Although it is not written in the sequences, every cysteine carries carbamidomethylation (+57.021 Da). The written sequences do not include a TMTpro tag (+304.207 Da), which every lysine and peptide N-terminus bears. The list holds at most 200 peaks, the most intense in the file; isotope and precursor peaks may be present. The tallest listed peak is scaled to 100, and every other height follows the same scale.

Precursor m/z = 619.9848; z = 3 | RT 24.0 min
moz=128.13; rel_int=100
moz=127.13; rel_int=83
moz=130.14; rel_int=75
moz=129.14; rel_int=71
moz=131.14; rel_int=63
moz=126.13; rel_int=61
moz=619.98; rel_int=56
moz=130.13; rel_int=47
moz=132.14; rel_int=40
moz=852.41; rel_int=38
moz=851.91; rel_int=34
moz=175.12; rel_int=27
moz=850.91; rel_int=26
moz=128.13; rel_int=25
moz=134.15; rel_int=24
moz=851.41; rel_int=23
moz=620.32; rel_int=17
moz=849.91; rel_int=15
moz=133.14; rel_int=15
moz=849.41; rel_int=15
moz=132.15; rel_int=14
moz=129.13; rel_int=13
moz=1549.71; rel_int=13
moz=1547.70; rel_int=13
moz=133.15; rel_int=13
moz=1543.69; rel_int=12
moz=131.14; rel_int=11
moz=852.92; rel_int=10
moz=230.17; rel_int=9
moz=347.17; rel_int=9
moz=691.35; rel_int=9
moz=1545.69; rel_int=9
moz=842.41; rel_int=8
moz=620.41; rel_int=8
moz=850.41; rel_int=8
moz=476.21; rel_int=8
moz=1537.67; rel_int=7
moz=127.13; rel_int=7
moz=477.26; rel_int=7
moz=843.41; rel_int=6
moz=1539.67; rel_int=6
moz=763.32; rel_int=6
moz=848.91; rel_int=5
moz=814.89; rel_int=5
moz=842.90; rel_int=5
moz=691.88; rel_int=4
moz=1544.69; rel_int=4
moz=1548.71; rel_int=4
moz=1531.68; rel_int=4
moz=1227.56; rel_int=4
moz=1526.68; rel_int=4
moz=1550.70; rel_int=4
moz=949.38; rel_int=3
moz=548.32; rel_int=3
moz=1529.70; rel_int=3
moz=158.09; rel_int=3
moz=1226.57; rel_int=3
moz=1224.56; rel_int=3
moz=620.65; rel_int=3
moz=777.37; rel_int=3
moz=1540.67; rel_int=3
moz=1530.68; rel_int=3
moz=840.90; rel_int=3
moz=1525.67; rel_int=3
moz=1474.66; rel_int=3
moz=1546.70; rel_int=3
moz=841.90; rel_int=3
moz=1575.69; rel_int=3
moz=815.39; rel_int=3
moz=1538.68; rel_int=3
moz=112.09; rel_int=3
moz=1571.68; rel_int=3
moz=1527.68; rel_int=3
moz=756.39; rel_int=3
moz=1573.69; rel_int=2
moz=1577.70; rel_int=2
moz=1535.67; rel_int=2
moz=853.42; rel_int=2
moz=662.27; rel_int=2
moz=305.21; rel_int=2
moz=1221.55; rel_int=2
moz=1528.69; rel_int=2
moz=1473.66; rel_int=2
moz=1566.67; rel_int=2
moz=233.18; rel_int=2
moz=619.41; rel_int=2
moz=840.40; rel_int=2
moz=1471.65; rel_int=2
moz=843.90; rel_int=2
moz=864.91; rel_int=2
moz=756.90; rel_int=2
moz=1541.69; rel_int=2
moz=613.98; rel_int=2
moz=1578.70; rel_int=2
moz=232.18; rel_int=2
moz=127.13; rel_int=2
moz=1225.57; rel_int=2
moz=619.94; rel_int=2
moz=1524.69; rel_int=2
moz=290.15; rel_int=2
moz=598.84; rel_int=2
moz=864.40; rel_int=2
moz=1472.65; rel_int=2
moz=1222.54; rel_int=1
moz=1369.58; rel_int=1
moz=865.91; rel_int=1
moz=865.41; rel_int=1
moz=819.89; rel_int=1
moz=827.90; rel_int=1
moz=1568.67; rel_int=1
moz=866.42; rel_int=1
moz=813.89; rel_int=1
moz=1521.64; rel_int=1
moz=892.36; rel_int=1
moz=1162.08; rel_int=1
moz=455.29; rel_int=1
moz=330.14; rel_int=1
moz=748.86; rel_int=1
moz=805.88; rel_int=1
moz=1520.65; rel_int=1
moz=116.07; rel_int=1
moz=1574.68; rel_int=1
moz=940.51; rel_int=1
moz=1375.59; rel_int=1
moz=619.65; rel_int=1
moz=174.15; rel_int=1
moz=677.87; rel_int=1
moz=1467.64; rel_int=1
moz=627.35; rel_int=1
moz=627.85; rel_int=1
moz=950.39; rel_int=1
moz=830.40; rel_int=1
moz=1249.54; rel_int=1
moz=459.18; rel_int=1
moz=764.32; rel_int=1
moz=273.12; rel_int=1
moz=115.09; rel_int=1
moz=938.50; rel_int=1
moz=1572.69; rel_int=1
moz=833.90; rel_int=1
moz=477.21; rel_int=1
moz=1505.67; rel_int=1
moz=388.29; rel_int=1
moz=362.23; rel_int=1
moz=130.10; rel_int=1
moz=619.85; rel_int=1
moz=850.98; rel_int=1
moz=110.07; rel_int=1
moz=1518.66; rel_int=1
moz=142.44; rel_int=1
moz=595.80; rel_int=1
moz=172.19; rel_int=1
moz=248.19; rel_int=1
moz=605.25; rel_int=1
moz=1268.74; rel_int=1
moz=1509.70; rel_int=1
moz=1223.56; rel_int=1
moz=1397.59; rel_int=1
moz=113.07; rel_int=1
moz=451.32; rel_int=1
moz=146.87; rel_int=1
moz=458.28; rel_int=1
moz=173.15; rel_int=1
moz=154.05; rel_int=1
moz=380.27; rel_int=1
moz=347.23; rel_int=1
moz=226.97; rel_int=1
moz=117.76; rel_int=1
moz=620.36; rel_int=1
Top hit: GDKGETGEQ(+0.98)GDR (confidence 99%)
Chemical formula: C63[13C]14H126N18[15N]4O30
Mass error: -1.9 ppm
Share of listed intensity explained: 66%
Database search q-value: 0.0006
Source protein: Collagen alpha-1(I) chain (COL1A1, P02452)
Species: Homo sapiens
Observed mass: 1856.933 Da
Peak labels: 112.09: imm R-NH3, 126.13: tag reporter, 127.13: tag reporter, 127.13: tag reporter, 127.13: tag reporter, 128.13: tag reporter, 128.13: tag reporter, 129.13: tag reporter, 129.14: tag reporter, 130.13: tag reporter, 130.14: tag reporter, 131.14: tag reporter, 131.14: tag reporter, 132.14: tag reporter, 132.15: tag reporter, 133.14: tag reporter, 133.15: tag reporter, 134.15: tag reporter, 158.09: y1-NH3, 175.12: y1, 273.12: y2-NH3, 290.15: y2, 305.21: cleaved tag, 330.14: y3-NH3, 347.17: y3, 362.23: b1, 455.29: b3++, 459.18: y4-NH3, 476.21: y4, 477.21: y4 iso1, 477.26: b2, 548.32: b5++, 598.84: b6++, 605.25: y5, 613.98: precursor-H2O+++, 619.98: precursor+++, 620.32: precursor+++ iso1, 620.65: precursor+++ iso2, 627.35: b7++, 627.85: b7++ iso1, 662.27: y6, 691.35: y10++, 748.86: y11++, 756.39: b9++, 756.90: b9++ iso1, 763.32: y7, 764.32: y7 iso1, 833.90: b11-NH3++, 842.41: b11++, 892.36: y8, 949.38: y9, 950.39: y9 iso1

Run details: Sample: Homo sapiens. The protease used was trypsin. The mass spectrometer used was Orbitrap Exploris 480, with HCD as the fragmentation method.